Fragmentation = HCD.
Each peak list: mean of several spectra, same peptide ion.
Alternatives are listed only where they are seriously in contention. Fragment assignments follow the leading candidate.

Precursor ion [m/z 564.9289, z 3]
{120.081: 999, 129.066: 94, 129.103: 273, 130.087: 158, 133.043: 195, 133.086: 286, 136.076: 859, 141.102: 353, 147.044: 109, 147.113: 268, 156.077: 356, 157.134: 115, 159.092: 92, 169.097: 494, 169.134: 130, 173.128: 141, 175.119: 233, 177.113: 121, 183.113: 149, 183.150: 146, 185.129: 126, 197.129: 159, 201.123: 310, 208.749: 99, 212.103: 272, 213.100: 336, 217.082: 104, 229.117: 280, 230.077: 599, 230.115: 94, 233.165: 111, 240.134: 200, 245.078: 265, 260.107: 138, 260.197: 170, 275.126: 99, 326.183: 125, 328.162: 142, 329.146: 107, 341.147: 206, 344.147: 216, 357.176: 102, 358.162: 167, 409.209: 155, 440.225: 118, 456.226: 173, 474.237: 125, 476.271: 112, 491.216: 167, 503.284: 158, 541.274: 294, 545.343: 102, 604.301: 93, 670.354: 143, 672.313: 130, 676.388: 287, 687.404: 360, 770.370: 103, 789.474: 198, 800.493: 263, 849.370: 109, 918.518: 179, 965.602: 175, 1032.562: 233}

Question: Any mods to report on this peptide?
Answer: Reportable modification: yes; carbamidomethylation on C9.

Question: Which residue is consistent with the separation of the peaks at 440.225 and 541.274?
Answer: Measured gap 101.049 versus residue mass 101.048: a match to threonine (T).

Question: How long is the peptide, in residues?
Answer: 15 residues long.

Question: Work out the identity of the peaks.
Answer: {"y1 +H": 156.077, "y2 +G": 213.100, "y3 +I": 326.183, "y4 +N": 440.225, "y5 +T": 541.274, "y6 +M": 672.313, "b2 +ID": 229.117, "b3 +E": 358.162, "b5 +VF": 604.301, "y4-NH3++": 212.103, "a2": 201.123, "internal DEV": 344.147, "internal DEVF": 491.216, "imm(F)": 120.081, "imm(C(cam))": 133.043}

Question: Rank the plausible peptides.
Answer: IDEVFIGSC(cam)MTNIGH (prob. 0.99)